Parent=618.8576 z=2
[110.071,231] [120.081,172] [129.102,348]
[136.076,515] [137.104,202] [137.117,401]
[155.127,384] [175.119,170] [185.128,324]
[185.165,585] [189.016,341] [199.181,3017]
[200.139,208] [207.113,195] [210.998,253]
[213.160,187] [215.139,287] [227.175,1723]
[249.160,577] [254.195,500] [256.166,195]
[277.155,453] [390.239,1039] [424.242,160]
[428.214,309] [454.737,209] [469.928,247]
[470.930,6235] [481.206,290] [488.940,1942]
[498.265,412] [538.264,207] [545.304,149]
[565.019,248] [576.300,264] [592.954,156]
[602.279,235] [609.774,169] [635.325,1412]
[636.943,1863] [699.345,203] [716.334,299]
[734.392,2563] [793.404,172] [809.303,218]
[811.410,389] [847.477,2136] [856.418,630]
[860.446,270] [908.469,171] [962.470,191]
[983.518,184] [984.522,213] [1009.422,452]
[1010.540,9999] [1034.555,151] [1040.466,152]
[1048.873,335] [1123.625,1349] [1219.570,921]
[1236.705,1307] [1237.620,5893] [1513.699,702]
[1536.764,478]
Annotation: 155.13 y(1) +K[+8.0142], 254.20 y(2) +V, 498.27 y(4) +DE, 635.33 y(5) +H, 734.39 y(6) +V, 847.48 y(7) +I, 424.24 y(7)²⁺, 1010.54 y(8) +Y, 1123.63 y(9) +I, 227.18 b(2) +II, 390.24 b(3) +Y, 983.52 b(8), 137.12 y(1)-H2O, 199.18 a(2), 1236.71 prec, 185.17 internal IV-CO, 213.16 internal IV, 249.16 internal IY-CO, 277.16 internal IY, 481.21 internal VHDE, 110.07 imm. H, 136.08 imm. Y, 984.52 b(8) 13C
Peptide matches:
1) IIYIVHDEVK[+8.0142] | near certain
Mods: a heavy SILAC label on K10; Monoisotopic mass: 1235.7005 Da; Mass error: +0.1 ppm; Share of listed intensity explained: 53%; Bonds covered: 8 of 9; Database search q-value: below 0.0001; Species: Homo sapiens; Observed mass: 1235.701 Da; Order not shown by the fragments: D7-E8

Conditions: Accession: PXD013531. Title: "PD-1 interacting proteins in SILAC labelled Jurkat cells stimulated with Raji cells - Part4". Organism of origin: Homo sapiens. Conditions of this sample: strain: Jurkat T cells with heavy-labelled Raji B cells; material: PD-1-OST affinity-purified complexes from cell lysate; extract: Strep-Tactin affinity purification. Cleaved with trypsin. The instrument was Orbitrap Fusion Lumos. Fragment m/z values are singly charged equivalents where a charge could be assigned, and as recorded otherwise.